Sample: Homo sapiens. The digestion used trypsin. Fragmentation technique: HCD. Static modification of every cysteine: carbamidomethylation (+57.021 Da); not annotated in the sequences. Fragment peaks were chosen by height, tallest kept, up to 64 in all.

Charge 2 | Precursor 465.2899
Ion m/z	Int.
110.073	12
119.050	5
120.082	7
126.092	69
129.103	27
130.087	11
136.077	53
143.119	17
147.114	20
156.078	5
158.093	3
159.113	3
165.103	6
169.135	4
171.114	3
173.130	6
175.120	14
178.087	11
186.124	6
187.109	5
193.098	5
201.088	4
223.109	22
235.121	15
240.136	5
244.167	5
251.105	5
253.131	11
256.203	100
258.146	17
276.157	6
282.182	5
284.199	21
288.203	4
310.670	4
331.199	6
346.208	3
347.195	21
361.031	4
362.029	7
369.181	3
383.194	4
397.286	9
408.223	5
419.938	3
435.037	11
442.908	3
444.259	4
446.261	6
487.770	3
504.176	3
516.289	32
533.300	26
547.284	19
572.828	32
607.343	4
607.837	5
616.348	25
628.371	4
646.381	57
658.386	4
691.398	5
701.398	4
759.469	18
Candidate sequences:
- [Acetyl]-KLLSVAEK (confidence 80%)
- K[Acetyl]LLSVAEK (confidence 20%)
Too few site-determining ions to place the modification firmly.
From protein: Enhancer of mRNA-decapping protein 3 (EDC3, Q96F86)
Organism: Homo sapiens
Neutral mass: 928.565 Da
Peak labels, assuming the first: a2 = 256.203, y6 = 646.381, y1-18 = 129.103, y5 = 533.300, y3 = 347.195, b2 = 284.199, y1 = 147.114, y7 = 759.469, a1 = 143.119, y2-18 = 258.146, y1-17 = 130.087, b3 = 397.286, y4 = 446.261, y2 = 276.157, y6-18 = 628.371, b1 = 171.114